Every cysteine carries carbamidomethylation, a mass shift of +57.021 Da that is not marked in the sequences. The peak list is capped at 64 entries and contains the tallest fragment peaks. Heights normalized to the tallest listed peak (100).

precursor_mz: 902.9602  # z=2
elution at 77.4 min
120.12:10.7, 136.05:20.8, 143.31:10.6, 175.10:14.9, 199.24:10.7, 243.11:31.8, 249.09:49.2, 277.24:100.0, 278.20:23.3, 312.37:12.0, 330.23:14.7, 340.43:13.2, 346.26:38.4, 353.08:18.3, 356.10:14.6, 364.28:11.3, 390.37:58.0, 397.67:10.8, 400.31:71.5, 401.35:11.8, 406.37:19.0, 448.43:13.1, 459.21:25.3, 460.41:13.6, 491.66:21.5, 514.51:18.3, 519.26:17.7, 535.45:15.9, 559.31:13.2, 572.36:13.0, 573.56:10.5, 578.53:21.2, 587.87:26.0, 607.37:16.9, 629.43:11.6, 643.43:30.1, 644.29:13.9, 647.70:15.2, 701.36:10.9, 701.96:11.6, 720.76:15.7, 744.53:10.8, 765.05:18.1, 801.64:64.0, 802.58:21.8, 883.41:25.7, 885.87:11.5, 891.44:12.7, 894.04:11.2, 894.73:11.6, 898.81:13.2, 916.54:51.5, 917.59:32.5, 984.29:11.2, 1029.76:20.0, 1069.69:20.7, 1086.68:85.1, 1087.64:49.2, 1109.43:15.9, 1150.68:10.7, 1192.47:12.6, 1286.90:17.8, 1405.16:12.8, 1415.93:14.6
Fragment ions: 175.10 [y1] | 400.31 [y3] | 514.51 [y4] | 643.43 [y5] | 744.53 [y6] | 801.64 [y7] | 916.54 [y8] | 1029.76 [y9] | 1086.68 [y10] | 1286.90 [y12] | 1415.93 [y13] | 765.05 [y14++] | 277.24 [b2] | 390.37 [b3] | 519.26 [b4] | 578.53 [a5] | 894.04 [prec-H2O++] | 401.35 [y3 M+1] | 644.29 [y5 M+1] | 802.58 [y7 M+1] | 917.59 [y8 M+1] | 1087.64 [y10 M+1]
Putative IDs:
#1 YLLESLGLDGTENPQR (99%)
Molecular formula: C78H125N21O28; Theoretical neutral mass: 1803.9003 Da; Matched intensity: 52%; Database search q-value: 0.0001

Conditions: The material is from Methylorubrum extorquens PA1. Conditions of this sample: strain: PA1; material: bacterial cells. Proteolytic enzyme: trypsin. Setup: Orbitrap Fusion, HCD. The fragment scans are low resolution (about ±0.5 m/z).